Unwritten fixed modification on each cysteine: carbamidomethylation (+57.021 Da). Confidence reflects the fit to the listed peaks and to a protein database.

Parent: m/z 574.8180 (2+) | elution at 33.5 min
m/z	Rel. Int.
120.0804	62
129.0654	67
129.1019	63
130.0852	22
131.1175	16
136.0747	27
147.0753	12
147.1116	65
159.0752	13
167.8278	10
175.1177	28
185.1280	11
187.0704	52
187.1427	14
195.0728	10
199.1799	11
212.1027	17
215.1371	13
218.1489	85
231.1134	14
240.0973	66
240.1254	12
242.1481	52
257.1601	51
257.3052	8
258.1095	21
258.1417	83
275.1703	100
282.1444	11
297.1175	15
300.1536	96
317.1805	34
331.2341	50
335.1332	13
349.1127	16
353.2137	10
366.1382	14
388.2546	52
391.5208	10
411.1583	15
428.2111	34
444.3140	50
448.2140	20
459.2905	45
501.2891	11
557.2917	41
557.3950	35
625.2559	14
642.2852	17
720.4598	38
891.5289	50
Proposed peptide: EQGNYIIIAK
Chance of being right: 0.99
Modified residues: none; Chemical formula: C52H85N13O16; Precursor error: -2.0 ppm; Share of listed intensity explained: 37%; Source protein: Fe2OG dioxygenase domain-containing protein (alkb-8, Q9U3P9); Species: Caenorhabditis elegans
Annotated peaks: y_1-H2O+ (129.10), y_1-NH3+ (130.09), imm Y (136.07), y_1+ (147.11), y_2+ (218.15), b_2-H2O+ (240.10), b_2+ (258.11), b_3-H2O+ (297.12), y_3+ (331.23), int GNY (335.13), b_4-H2O+ (411.16), y_4+ (444.31), int GNYI (448.21), y_5+ (557.40), y_6+ (720.46), y_8+ (891.53)

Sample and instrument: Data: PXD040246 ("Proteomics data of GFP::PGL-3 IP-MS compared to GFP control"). Source organism: Caenorhabditis elegans. Experimental condition: material: embryos; treatment: heat stress (26 °C); extract: GFP-Trap immunoprecipitation. Proteolysis: trypsin. Instrument and fragmentation method: Orbitrap Exploris 480, HCD.